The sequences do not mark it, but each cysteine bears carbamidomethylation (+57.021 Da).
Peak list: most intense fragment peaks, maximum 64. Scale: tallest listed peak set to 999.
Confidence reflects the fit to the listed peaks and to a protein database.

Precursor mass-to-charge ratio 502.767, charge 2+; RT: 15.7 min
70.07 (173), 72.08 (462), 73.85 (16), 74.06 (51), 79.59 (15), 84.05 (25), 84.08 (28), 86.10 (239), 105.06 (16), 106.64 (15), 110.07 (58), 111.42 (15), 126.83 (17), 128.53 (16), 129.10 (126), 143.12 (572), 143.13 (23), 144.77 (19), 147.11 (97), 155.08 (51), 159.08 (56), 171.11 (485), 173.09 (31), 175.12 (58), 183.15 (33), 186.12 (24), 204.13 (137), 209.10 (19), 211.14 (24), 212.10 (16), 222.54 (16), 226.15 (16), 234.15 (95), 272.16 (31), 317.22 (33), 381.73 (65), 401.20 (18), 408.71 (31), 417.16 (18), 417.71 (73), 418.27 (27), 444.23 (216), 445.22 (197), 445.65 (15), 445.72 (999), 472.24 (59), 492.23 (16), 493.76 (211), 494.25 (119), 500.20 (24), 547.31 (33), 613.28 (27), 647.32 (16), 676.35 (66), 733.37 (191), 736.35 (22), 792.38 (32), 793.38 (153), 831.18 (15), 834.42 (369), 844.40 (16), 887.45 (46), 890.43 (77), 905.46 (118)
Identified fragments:
ion	m/z
y1	147.11
y2	204.13
y3	317.22
y4	418.27
y5	547.31
y6	676.35
y7	733.37
y8	834.42
y8^2	417.71
y9	905.46
b2	171.11
b3	272.16
y1-H2O	129.10
y2-H2O	186.12
y8-H2O^2	408.71
y9-H2O	887.45
y9-H2O^2	444.23
a2	143.12
precursor-H2O^2	493.76
precursor-NH3^2	494.25
int AT-H2O	155.08
int TG	159.08
int AT	173.09
int ETIG	401.20
int TGEE	417.16
imm. V	72.08
imm. T	74.06
imm. E-H2O	84.05
imm. K-NH3	84.08
imm. L/I	86.10
Proposed sequence: VATGEETIGK
Confidence: very strong
PTMs: none | Formula: C42H73N11O17 | Calculated mass: 1003.5186 Da | Bonds covered: 9 of 9 | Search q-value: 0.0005 | Organism: Psylliodes chrysocephalus | Stretches of unproven order: none

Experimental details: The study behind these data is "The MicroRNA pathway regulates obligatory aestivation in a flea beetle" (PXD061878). The sample was taken from Psylliodes chrysocephalus. Recorded for this sample: material: whole body, adult females (pool of 4). The digestion used trypsin. How were the spectra acquired? On Q Exactive, using HCD.